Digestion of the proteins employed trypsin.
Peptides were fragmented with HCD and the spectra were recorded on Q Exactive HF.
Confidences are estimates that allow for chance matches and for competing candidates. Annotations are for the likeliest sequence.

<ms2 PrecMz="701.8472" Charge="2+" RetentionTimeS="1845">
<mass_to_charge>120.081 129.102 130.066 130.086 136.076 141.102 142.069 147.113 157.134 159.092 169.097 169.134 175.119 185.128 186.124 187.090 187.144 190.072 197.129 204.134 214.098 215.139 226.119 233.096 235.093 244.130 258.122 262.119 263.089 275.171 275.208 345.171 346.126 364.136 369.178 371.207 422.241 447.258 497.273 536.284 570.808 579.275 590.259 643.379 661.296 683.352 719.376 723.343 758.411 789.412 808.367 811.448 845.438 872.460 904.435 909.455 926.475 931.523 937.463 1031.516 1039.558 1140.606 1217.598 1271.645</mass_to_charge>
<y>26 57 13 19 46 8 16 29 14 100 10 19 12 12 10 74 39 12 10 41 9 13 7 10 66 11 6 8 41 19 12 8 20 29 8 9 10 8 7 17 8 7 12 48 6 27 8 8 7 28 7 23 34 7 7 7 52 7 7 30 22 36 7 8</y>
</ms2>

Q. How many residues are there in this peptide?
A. 12 residues long.

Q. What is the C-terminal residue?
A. It is lysine (K).

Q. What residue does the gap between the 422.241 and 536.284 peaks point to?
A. The distance between the peaks is 114.043, which fits the residue mass of asparagine (N), 114.043.

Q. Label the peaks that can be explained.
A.
120.081: imm. F
129.102: y1-H2O
130.086: y1-NH3
147.113: y1
186.124: y2-H2O
204.134: y2
235.093: a2
263.089: b2
275.171: y3
346.126: b3-H2O
364.136: b3
422.241: y4
536.284: y5
570.808: y10(2+)
683.352: y6
811.448: y7
909.455: y8-NH3
926.475: y8
1039.558: y9
1140.606: y10
1271.645: y11

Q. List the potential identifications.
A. MMTIDKFNFAGK 0.99

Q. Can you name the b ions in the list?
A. b2 and b3.

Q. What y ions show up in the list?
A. y1, y2, y3, y4, y5, y6, y7, y8, y9, y10 and y11.

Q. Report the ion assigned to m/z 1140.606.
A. The identity of the m/z 1140.606 peak is y10: the last 10 residues (TIDKFNFAGK), charge 1+.

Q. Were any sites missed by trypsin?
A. Total missed: 1 (after K6).